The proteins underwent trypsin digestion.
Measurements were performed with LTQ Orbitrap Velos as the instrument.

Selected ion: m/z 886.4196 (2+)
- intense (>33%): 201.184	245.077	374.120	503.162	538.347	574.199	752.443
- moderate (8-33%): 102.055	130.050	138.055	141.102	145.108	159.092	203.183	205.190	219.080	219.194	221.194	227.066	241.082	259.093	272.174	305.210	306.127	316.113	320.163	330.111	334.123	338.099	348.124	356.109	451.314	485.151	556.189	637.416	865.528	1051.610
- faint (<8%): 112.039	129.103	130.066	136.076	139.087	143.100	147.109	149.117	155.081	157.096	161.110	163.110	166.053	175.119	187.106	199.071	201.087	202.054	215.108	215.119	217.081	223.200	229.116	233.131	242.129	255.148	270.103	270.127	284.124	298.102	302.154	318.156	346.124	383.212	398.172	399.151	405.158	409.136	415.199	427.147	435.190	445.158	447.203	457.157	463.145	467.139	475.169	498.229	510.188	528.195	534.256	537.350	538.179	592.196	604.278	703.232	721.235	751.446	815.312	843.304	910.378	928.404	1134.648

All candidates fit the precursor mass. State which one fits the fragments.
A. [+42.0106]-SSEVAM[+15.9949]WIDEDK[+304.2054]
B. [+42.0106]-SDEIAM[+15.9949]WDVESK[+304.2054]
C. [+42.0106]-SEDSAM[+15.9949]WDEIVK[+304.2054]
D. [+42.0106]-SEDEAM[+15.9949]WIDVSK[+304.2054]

[+42.0106]-SEDEAM[+15.9949]WIDVSK[+304.2054] (D).

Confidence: confident
Peak labels:
- 102.055: a1+
- 130.050: b1+
- 159.092: imm(W)
- 187.106: internal VS
- 201.087: internal EA
- 217.081: internal ED-CO
- 219.080: internal AM[+15.9949]
- 227.066: internal ED-H2O
- 229.116: internal ID
- 241.082: b2-H2O+
- 245.077: internal ED
- 259.093: b2+
- 298.102: internal DEA-H2O
- 305.210: whole tag
- 306.127: internal M[+15.9949]W-CO
- 316.113: internal DEA
- 330.111: internal EAM[+15.9949]-H2O
- 334.123: internal M[+15.9949]W
- 346.124: a3+
- 348.124: internal EAM[+15.9949]
- 356.109: b3-H2O+
- 374.120: b3+
- 405.158: internal AM[+15.9949]W
- 415.199: internal WID
- 445.158: internal EDEA
- 447.203: internal M[+15.9949]WI
- 451.314: y1+
- 475.169: a4+
- 485.151: b4-H2O+
- 503.162: b4+
- 538.347: y2+
- 556.189: b5-H2O+
- 574.199: b5+
- 637.416: y3+
- 703.232: b6-H2O+
- 721.235: b6+
- 752.443: y4+
- 865.528: y5+
- 1051.610: y6+
- 1134.648: y7-CH4SO+